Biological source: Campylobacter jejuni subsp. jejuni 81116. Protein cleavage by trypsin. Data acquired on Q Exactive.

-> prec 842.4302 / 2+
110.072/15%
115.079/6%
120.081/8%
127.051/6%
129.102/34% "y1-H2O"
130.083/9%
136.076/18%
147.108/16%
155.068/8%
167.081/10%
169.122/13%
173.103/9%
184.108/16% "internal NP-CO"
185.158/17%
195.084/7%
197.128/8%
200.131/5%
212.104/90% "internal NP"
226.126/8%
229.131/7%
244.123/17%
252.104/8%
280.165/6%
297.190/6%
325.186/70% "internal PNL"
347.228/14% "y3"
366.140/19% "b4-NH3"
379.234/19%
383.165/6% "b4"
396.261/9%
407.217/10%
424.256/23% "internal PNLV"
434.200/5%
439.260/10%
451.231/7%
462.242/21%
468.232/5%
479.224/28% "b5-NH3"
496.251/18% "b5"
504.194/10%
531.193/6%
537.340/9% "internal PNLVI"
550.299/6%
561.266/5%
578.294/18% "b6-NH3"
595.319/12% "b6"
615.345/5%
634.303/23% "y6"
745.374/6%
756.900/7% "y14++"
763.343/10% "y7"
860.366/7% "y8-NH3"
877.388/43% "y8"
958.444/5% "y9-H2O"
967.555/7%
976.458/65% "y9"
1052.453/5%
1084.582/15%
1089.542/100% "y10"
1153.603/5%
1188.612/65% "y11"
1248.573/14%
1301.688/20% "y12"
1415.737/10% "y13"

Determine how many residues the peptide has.
The peptide has 16 residues.

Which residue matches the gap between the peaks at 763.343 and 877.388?
Peak-to-peak difference 114.045; matches asparagine (N), residue mass 114.043.

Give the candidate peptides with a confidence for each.
GNPNLVIVNEGDDSLK
Confidence: almost certain, 99%

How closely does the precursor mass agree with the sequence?
Theoretical m/z 842.4310; mass error -1.0 ppm.

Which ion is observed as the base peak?
m/z 1089.542 is due to y10, that is, the last 10 residues (IVNEGDDSLK), charge 1+.

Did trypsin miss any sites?
It has none.

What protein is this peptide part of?
Solute-binding protein (JYC20_001333, A0AAN2YYW5), residues 197 to 212; number of other genes with the same peptide: 3.